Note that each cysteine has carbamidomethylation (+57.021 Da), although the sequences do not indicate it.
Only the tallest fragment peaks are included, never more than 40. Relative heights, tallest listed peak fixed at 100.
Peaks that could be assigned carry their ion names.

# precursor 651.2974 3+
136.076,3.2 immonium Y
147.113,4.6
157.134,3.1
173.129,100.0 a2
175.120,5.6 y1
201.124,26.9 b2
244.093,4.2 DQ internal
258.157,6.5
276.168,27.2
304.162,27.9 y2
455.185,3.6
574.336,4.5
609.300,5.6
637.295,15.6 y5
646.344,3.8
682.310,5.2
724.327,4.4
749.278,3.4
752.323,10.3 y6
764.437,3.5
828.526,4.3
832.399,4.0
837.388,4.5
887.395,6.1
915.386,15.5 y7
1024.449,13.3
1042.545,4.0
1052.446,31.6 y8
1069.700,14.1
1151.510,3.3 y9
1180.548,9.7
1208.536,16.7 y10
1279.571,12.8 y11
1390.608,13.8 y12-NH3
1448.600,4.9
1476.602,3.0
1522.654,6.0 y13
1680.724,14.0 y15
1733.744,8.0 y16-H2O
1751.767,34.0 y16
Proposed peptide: TVAGTDQAGVHYDFADT[Formyl]R
How sure: fair
Alternative assignments: none found

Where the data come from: The sample derives from Sordaria macrospora. Experimental condition: material: mycelium; medium: Sordaria Westergaard's medium with 50 nM biotin and 40 mg/L arginine; time: 4 days growth; treatment: biotin boost 10 µM, 30 min; extract: biotin affinity purification (Strep-Tactin). Protease for the digest: trypsin. The mass spectrometer was Q Exactive HF. The peak lists were processed by MaxQuant, which moves fragments of known charge to their 1+ m/z.